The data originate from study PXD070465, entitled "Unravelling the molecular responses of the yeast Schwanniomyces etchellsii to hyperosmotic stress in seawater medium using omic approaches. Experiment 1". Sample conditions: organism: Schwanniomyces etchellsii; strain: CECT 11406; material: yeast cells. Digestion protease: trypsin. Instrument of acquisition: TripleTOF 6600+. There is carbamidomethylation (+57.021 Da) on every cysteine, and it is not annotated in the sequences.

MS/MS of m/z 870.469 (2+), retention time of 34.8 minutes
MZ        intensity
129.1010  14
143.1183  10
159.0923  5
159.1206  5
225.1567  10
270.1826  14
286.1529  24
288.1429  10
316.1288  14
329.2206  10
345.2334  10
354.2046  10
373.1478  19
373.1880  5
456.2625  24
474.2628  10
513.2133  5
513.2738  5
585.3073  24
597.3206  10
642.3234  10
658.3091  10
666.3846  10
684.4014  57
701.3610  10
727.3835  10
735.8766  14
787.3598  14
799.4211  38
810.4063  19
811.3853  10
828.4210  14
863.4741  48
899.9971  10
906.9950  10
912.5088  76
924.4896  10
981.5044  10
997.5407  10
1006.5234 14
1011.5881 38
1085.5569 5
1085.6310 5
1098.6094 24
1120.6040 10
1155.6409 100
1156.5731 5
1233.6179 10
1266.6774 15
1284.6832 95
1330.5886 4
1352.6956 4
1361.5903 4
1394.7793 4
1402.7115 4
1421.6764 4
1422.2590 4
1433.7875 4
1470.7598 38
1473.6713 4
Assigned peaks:
474.26,y4
684.40,y6
799.42,y7
912.51,y8
1011.59,y9
1098.61,y10
1155.64,y11
1284.68,y12
1470.76,y13
735.88,y13++
270.18,b3
456.26,b4
585.31,b5
642.32,b6
828.42,b8
1266.68,b12
666.38,y6-H2O
727.38,y13-NH3++
810.41,b8-H2O
143.12,a2
286.15,int(VW)
316.13,int(WE)
373.15,int(WEG)
159.09,Imm-W
First choice: GLVWEGSVLDPIEGIR
Assignment confidence: 0.99
Theoretical neutral mass: 1738.9254 Da | Cleavages seen: 9 of 15 | Observed mass: 1738.923 Da